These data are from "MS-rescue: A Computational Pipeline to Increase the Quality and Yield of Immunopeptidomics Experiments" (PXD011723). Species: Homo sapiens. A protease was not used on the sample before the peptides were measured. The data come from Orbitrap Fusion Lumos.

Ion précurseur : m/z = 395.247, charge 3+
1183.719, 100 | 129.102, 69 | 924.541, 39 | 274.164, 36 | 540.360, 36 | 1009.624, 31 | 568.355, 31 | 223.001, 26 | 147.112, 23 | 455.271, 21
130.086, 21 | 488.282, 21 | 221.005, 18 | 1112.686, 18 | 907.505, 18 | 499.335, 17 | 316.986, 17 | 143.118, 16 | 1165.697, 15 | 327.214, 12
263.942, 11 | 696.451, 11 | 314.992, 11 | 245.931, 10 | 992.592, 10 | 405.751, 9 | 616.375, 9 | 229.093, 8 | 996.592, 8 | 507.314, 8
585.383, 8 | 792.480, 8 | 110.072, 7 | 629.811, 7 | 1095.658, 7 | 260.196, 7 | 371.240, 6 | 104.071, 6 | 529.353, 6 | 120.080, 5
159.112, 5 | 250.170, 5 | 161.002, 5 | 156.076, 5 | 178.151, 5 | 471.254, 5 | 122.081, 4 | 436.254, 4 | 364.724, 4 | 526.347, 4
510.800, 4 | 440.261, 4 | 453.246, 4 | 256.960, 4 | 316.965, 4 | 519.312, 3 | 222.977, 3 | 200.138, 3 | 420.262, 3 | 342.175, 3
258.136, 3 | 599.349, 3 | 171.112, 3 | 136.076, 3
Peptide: AVRQLKNNLK (high)
Backbone bonds with an ion: 9 of 9 | Source protein: Lon protease homolog 2, peroxisomal (LONP2, Q86WA8) | Protein positions: 358-367 | Taxon: Homo sapiens | Measured neutral mass: 1182.719 Da | Stretches of unproven order: none
Peak identities: 129.102 [y1-H2O] | 130.086 [y1-NH3] | 143.118 [a2] | 147.112 [y1] | 171.112 [b2] | 260.196 [y2] | 327.214 [b3] | 342.175 [int. NNL] | 405.751 [b7++] | 455.271 [b4] | 471.254 [y4-NH3] | 488.282 [y4] | 507.314 [y8++] | 510.800 [b9-NH3++] | 519.312 [b9++] | 526.347 [int. RQLK] | 540.360 [a5] | 568.355 [b5] | 599.349 [y5-NH3] | 616.375 [y5] | 696.451 [b6] | 792.480 [b7-H2O] | 907.505 [b8-NH3] | 924.541 [b8] | 996.592 [y8-NH3] | 1095.658 [y9-NH3] | 1112.686 [y9] | 1183.719 [prec]